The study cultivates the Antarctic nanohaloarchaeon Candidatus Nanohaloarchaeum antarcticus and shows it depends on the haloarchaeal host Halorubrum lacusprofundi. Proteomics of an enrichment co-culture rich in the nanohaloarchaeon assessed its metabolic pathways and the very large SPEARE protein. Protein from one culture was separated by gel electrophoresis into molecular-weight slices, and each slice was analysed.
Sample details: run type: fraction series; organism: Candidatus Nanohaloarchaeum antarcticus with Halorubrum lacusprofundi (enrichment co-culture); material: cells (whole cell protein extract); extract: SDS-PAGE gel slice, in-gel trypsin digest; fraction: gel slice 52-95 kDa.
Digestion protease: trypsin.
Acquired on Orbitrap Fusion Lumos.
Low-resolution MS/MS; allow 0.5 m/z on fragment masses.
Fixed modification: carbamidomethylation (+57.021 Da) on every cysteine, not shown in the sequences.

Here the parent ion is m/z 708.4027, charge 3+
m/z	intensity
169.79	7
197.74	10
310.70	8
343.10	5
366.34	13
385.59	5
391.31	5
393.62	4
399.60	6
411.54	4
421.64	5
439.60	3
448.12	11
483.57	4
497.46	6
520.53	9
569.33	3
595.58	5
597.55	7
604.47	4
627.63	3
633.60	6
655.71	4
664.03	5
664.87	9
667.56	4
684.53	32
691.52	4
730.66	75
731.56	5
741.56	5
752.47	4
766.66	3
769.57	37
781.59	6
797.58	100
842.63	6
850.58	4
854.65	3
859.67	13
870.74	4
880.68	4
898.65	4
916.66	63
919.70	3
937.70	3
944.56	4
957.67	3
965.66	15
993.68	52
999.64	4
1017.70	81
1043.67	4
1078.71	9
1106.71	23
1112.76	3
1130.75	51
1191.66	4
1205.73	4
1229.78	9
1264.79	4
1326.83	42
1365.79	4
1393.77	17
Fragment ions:
mz,ion
448.12,b(8)++
497.46,b(9)++
520.53,y(4)
604.47,b(11)++
627.63,b(5)
633.60,y(5)
664.03,y(12)++
664.87,y(18)-H2O+++
684.53,b(6)
730.66,y(6)
731.56,y(6) isotope
769.57,a(7)
797.58,b(7)
842.63,y(7)-NH3
859.67,y(7)
898.65,y(8)-H2O
916.66,y(8)
993.68,b(9)
999.64,y(9)-H2O
1017.70,y(9)
1078.71,a(10)
1106.71,b(10)
1112.76,y(10)-H2O
1130.75,y(10)
1229.78,y(11)
1264.79,b(12)
1326.83,y(12)
1393.77,b(13)
Putative peptide: IRDNQGIPVITGEPIVVFR - 0.99
Calculated monoisotopic mass: 2122.1899 Da | Share of listed intensity explained: 79% | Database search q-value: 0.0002 | Neutral mass: 2122.186 Da | Order not fixed by the main ion series: I1-Q5, V16-R19